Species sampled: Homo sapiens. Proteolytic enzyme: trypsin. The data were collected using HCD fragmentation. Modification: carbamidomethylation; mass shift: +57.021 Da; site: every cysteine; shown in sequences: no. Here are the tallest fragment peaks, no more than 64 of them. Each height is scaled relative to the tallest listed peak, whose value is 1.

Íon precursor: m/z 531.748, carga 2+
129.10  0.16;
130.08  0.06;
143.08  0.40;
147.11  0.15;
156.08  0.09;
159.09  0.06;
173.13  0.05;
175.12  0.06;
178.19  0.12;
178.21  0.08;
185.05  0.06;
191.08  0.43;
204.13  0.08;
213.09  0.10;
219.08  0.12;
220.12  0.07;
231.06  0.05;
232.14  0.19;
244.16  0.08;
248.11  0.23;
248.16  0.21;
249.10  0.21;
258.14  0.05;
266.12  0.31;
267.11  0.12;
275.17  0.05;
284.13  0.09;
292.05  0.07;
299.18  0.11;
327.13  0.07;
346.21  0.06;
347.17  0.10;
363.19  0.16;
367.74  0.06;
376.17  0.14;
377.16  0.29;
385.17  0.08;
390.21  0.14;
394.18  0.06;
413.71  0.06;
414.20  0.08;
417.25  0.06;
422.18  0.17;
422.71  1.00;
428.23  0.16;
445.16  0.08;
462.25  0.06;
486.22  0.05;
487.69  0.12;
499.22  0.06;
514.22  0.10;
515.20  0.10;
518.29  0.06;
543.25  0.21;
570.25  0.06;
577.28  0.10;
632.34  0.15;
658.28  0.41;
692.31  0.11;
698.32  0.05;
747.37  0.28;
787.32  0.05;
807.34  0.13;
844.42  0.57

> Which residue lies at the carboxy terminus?
That is lysine (K).

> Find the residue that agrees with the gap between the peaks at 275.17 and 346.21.
A difference of 71.04 is observed; it matches alanine (A), residue mass 71.04.

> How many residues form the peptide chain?
10 residues in total.

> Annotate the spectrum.
y1-H2O = 129.10 | y1-NH3 = 130.08 | y1 = 147.11 | a2 = 191.08 | b2 = 219.08 | y2-NH3 = 258.14 | y2 = 275.17 | int PDN = 327.13 | y3 = 346.21 | y8-H2O^2+ = 413.71 | y8-NH3^2+ = 414.20 | y4 = 417.25 | y8^2+ = 422.71 | int PDNTA = 499.22 | y5 = 518.29 | int PDNTAA = 570.25 | y6 = 632.34 | y7 = 747.37 | y8 = 844.42

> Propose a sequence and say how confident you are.
1. SMPDNTAAQK: almost certain

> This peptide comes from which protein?
Myosin-11 (MYH11, P35749), residues 371 to 380; number of other genes with the same peptide: 1.

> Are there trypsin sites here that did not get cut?
The peptide contains none.

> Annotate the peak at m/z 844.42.
You are looking at y8 at m/z 844.42, which corresponds to the last 8 residues (PDNTAAQK), charge 1+.

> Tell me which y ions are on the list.
y1, y2, y3, y4, y5, y6, y7 and y8.